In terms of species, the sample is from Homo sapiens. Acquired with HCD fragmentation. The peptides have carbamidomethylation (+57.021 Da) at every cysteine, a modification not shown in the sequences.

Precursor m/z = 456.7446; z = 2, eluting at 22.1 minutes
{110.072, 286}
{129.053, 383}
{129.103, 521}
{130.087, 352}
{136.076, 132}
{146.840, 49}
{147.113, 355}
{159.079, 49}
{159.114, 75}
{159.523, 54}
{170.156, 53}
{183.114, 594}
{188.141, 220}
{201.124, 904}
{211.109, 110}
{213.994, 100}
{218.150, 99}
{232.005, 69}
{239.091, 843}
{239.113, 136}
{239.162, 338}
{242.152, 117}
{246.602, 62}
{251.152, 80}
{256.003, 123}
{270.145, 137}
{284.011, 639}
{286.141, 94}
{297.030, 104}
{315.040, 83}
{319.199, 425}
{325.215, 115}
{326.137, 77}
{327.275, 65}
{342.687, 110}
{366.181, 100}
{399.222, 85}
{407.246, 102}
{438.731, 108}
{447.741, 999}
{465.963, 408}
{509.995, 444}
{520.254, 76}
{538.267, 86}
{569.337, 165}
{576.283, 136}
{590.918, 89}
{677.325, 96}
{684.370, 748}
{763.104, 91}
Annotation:
mz,ion
110.072,imm(H)
129.103,y1-H2O
130.087,y1-NH3
147.113,y1
201.124,a2
211.109,b2-H2O
218.150,y2
239.113,internal-HT
251.152,internal-LH
319.199,y3
326.137,b3-H2O
342.687,y6++
366.181,internal-DLH
447.741,precursor-H2O++
569.337,y5
576.283,b5-H2O
677.325,b6-H2O
684.370,y6
Candidate peptides: {"EVDLHTAK": "confident, 99%"}
Elemental formula: C39H65N11O14; Calculated monoisotopic mass: 911.4712 Da; Precursor mass error: +3.7 ppm; Intensity explained: 49%; Cleavages seen: 5 of 7; Protein match: Beta-enolase (ENO3, P13929); Observed mass: 911.475 Da